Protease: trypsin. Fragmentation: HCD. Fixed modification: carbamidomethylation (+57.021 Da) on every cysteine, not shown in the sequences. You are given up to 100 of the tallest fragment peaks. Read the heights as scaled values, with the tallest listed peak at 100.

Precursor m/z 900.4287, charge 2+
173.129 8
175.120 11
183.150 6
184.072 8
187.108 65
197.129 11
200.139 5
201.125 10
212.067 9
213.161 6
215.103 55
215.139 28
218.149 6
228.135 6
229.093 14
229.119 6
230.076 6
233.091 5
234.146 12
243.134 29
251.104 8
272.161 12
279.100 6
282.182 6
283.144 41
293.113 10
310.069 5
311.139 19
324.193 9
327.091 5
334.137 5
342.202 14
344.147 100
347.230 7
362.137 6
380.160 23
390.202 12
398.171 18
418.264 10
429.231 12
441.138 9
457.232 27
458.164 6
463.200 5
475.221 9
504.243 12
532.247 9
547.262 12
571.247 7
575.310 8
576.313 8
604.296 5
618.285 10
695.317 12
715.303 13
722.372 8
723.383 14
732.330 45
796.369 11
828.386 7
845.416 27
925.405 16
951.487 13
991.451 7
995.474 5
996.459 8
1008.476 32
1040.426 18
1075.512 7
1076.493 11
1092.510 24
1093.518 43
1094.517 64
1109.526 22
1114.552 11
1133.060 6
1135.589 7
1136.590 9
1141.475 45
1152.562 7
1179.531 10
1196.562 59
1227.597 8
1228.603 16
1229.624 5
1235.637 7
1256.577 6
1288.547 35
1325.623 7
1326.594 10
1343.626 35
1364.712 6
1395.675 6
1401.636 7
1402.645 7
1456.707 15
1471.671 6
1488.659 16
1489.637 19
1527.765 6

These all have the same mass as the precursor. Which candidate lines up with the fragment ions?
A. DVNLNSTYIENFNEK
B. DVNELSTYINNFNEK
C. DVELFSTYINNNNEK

The answer is C, DVELFSTYINNNNEK. Count the b and y ions that match: 2 for A, 2 for B and 14 for C.

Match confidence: near certain, 99%
Annotation: 390.202 = y3, 504.243 = y4, 618.285 = y5, 732.330 = y6, 845.416 = y7, 1008.476 = y8, 1109.526 = y9, 1196.562 = y10, 1343.626 = y11, 1456.707 = y12, 215.103 = b2, 344.147 = b3, 457.232 = b4, 604.296 = b5, 715.303 = y6-NH3, 828.386 = y7-NH3, 991.451 = y8-NH3, 1092.510 = y9-NH3, 1179.531 = y10-NH3, 1325.623 = y11-H2O, 1326.594 = y11-NH3, 187.108 = a2, 324.193 = int. VEL-H2O, 342.202 = int. VEL